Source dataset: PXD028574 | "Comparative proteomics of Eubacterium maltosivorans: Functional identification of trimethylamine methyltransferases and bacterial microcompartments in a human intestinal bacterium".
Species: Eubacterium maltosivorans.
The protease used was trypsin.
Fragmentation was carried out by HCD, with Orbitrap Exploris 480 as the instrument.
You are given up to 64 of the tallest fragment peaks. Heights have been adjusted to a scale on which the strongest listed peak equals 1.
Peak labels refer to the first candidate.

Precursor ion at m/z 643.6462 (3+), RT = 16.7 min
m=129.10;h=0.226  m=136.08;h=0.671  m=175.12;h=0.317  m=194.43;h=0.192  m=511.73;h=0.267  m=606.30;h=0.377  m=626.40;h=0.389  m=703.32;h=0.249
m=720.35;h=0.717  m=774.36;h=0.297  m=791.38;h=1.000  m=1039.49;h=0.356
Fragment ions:
- y1, 175.12
- y5, 606.30
- y6, 720.35
- y7, 791.38
- b9, 1039.49
- y6-NH3, 703.32
- y7-NH3, 774.36
- b9-NH3²⁺, 511.73
- imm(Y), 136.08
Suggested sequence: YSQKPTYGNVANSMNVR
How sure: 90%
Molecular formula: C82H129N25O27S | Calculated mass: 1927.9210 Da | Precursor error: -2.2 ppm | Cleavages seen: 5 of 16 | Taxon: Eubacterium maltosivorans | Stretches of unproven order: Y1-N9, S13-V16